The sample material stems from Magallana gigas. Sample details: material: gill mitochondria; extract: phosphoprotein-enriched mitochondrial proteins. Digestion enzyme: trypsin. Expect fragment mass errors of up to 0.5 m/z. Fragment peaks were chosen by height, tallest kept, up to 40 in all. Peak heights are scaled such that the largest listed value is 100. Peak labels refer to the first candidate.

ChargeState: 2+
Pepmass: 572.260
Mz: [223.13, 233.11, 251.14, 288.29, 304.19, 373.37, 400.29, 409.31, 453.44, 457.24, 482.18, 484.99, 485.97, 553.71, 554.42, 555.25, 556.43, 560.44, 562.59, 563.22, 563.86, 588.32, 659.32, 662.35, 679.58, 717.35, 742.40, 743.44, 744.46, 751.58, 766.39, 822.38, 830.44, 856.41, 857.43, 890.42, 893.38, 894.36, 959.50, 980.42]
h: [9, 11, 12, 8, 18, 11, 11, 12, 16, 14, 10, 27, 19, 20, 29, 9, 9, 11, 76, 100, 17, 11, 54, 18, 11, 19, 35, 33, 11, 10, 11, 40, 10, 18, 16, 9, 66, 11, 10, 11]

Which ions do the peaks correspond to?
563.22 precursor-H2O++; 893.38 y7; 659.32 y5; 822.38 y6; 717.35 b6-H2O; 304.19 b3-H2O; 457.24 a4; 251.14 b2; 409.31 y3; 894.36 y7 iso1; 233.11 b2-H2O; 980.42 y8; 223.13 a2

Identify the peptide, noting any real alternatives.
1) YSAYSYFSR - 0.99